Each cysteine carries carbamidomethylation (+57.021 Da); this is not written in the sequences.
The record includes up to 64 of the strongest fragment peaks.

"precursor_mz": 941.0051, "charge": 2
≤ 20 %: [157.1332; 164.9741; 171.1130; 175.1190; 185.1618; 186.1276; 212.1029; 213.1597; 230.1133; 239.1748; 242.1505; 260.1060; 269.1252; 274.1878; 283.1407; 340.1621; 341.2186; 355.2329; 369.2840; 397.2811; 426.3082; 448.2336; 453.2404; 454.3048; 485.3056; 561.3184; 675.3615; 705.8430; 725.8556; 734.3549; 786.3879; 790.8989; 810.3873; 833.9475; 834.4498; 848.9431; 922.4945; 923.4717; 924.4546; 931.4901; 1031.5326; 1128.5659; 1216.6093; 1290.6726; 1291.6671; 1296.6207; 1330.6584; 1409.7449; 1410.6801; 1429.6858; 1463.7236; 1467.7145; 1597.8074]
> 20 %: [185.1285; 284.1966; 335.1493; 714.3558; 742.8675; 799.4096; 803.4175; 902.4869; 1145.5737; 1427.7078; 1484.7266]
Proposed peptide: IAVIGPNANEVQNLICR (confidence 99%)
Mods: only the fixed ones
Chemical formula: C80H137N25O25S
Theoretical neutral mass: 1879.9938 Da
Mass error: +1.0 ppm
Matched intensity: 84%
Bonds covered: 15 of 16
Assigned peaks:
  175.1190 y1
  335.1493 y2
  448.2336 y3
  561.3184 y4
  675.3615 y5
  803.4175 y6
  902.4869 y7
  1031.5326 y8
  1145.5737 y9
  1216.6093 y10
  1330.6584 y11
  1427.7078 y12
  714.3558 y12 2+
  1484.7266 y13
  742.8675 y13 2+
  1597.8074 y14
  799.4096 y14 2+
  848.9431 y15 2+
  185.1285 b2
  284.1966 b3
  397.2811 b4
  454.3048 b5
  786.3879 y6-NH3
  1410.6801 y12-NH3
  705.8430 y12-NH3 2+
  734.3549 y13-NH3 2+
  790.8989 y14-NH3 2+
  157.1332 a2
  369.2840 a4
  426.3082 a5
  171.1130 int AV
  212.1029 int PN
  213.1597 int VI
  269.1252 int GPN
  283.1407 int PNA
  340.1621 int GPNA
  341.2186 int NLI

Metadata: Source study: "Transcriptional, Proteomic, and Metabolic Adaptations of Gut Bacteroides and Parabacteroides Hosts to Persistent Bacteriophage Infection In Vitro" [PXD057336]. Digestion of the proteins employed trypsin. Acquisition details: instrument Orbitrap Exploris 480, fragmentation HCD.